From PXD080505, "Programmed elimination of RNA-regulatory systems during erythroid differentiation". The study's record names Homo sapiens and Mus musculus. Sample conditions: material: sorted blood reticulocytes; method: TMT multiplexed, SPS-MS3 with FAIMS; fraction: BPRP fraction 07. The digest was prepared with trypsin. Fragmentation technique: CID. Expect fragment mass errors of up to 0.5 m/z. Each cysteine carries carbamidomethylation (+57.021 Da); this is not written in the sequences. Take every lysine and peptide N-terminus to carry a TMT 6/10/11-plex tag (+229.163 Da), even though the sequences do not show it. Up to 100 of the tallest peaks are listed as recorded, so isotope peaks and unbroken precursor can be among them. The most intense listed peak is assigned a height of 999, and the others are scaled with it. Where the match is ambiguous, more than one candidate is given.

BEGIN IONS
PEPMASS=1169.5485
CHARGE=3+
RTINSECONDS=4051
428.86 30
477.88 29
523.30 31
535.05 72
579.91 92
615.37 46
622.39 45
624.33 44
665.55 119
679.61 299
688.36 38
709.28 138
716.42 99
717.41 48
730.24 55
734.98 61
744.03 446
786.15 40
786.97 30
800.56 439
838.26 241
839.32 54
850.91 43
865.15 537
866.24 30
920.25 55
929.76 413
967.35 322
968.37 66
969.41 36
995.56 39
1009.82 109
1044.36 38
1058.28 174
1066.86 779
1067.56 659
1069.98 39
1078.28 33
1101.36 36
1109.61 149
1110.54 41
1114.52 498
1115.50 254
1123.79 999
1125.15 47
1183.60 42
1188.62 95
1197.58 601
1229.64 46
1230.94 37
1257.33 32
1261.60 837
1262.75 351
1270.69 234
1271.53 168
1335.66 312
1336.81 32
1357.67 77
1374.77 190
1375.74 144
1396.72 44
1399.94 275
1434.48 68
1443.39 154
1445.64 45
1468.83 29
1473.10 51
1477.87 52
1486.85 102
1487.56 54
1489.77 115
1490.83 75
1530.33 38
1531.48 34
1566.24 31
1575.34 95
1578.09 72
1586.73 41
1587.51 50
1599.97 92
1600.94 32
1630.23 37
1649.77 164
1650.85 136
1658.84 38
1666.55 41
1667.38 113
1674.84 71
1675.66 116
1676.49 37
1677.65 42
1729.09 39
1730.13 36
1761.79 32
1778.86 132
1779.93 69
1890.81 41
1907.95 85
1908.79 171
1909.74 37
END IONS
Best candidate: EKPACNAQELEECDIFFEESSSLCR
How sure: almost certain, 99%
Could also be: none in contention
Chemical formula: C142[13C]8H234N36[15N]2O52S3 | Calculated monoisotopic mass: 3505.6206 Da | Mass error: +0.9 ppm | Matched intensity: 72% | Bond coverage: 18 of 24 | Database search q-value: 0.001 | Source protein: NudC domain-containing protein 1 (Nudcd1, Q6PIP5) | Protein positions: 397-421 | Species: Mus musculus | Precursor neutral mass: 3505.624 Da | Order taken from the database: E1-K2, P3-N6, C24-R25
Marked peaks:
y5	622.39
y6	709.28
y7	838.26
y8	967.35
y9	1114.52
y10	1261.60
y11	1374.77
y12	1489.77
y13	1649.77
y14	1778.86
y15	1907.95
b2	716.42
b6²⁺	579.91
b7	1229.64
b7²⁺	615.37
b8²⁺	679.61
b9²⁺	744.03
b10	1599.97
b10²⁺	800.56
b11	1729.09
b11²⁺	865.15
b12²⁺	929.76
b13²⁺	1009.82
b14²⁺	1066.86
b15²⁺	1123.79
b16²⁺	1197.58
b17²⁺	1270.69
b19²⁺	1399.94
b20²⁺	1443.39
b22²⁺	1530.33
b23²⁺	1586.73
b9-H2O	1468.83
b14-H2O²⁺	1058.28
b9 or b21²⁺	1486.85
b2 iso1	717.41
y7 iso1	839.32
y8 iso1	968.37
y9 iso1	1115.50
y10 iso1	1262.75
y11 iso1	1375.74
y12 iso1	1490.83
b10 iso1	1600.94
y13 iso1	1650.85
b11 iso1	1730.13
y14 iso1	1779.93